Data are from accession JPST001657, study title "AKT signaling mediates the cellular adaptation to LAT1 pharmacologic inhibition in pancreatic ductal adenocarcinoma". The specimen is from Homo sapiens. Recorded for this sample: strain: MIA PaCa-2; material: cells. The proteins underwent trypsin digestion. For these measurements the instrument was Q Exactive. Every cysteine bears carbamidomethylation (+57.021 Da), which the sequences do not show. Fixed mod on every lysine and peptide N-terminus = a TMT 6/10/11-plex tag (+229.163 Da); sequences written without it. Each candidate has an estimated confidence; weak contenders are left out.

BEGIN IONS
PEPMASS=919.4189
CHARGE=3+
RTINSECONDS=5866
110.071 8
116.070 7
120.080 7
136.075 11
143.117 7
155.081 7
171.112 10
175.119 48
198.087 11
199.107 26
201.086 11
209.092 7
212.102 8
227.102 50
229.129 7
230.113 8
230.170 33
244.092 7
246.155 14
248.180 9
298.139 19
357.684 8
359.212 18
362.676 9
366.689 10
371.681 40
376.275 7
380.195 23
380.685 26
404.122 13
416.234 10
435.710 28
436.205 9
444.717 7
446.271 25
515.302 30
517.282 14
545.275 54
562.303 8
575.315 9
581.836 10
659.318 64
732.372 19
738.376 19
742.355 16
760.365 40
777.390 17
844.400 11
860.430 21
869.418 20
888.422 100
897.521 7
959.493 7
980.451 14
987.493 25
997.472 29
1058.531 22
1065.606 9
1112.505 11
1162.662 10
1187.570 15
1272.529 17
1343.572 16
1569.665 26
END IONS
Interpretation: EGENTQVAEPEACDQMYESLAR (0.99)
Calculated mass: 2755.2268 Da
Precursor mass error: +2.9 ppm
Share of listed intensity explained: 74%
Observed mass: 2755.235 Da
Peak assignments: 136.075 immonium Y | 143.117 internal VA-CO | 171.112 internal VA | 175.119 y1 | 199.107 internal EP-CO | 201.086 internal AE | 209.092 internal EP-H2O | 212.102 internal TQ-H2O | 227.102 internal EP | 229.129 y2-NH3 | 230.113 internal TQ | 230.170 intact tag | 244.092 internal EN | 246.155 y2 | 298.139 internal AEP | 359.212 b1 | 404.122 internal CDQ | 416.234 b2 | 446.271 y4 | 517.282 a3 | 545.275 b3 | 575.315 y5 | 659.318 b4 | 732.372 a5 | 738.376 y6 | 742.355 b5-H2O | 760.365 b5 | 860.430 a6 | 869.418 y7 | 888.422 b6 | 959.493 a7 | 980.451 y8-NH3 | 987.493 b7 | 997.472 y8 | 1058.531 b8 | 1112.505 y9 | 1187.570 b9 | 1272.529 y10 | 1343.572 y11 | 1569.665 y13